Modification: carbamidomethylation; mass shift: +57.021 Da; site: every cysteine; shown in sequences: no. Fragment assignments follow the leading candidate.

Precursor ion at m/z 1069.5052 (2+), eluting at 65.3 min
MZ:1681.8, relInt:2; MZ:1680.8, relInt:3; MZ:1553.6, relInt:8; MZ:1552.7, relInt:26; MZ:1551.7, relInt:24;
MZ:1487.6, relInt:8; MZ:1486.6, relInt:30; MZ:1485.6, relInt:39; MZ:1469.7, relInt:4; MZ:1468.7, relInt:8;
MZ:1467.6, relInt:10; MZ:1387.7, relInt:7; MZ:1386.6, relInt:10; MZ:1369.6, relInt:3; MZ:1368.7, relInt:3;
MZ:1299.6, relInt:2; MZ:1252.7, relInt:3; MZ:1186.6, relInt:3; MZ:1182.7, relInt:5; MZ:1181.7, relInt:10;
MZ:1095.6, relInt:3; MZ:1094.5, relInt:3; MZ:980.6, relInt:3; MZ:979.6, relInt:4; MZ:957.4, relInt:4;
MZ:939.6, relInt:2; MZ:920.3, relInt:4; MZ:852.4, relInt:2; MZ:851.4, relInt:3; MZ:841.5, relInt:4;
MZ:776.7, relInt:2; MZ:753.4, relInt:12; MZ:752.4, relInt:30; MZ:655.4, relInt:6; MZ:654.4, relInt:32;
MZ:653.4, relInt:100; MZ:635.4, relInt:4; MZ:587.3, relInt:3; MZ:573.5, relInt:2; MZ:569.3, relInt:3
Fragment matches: y5 653.4; y6 752.4; y7 851.4; y8 979.6; y9 1094.5; y10 1181.7; y11 1252.7; y14 1551.7; y15 1680.8; b6 587.3; b10 957.4; b14 1386.6; b15 1485.6; y5-H2O 635.4; b6-H2O 569.3; b15-H2O 1467.6; y5 13C 654.4; y6 13C 753.4; y8 13C 980.6; y10 13C 1182.7; b14 13C 1387.7; b15 13C 1486.6; y14 13C 1552.7; y15 13C 1681.8
ID: DAISAEPDSASDQVVPSFFR (0.99)
Molecular formula: C93H140N24O34; Monoisotopic mass: 2136.9964 Da; Error: -0.2 ppm; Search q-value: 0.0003; Measured neutral mass: 2136.996 Da; Order not fixed by the main ion series: D1-A5, P7-S9, P16-R20

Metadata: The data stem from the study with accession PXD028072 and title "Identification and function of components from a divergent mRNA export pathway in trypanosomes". Organism of origin: Trypanosoma cruzi Dm28c. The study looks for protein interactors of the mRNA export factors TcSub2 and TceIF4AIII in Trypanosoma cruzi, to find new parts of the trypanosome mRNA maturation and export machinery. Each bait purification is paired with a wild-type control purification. Sample details: strain: Dm28c; treatment: pull-down bait TcSub2. Proteins were subjected to digestion with trypsin. Instrument used: LTQ Orbitrap XL ETD. Expect fragment mass errors of up to 0.5 m/z.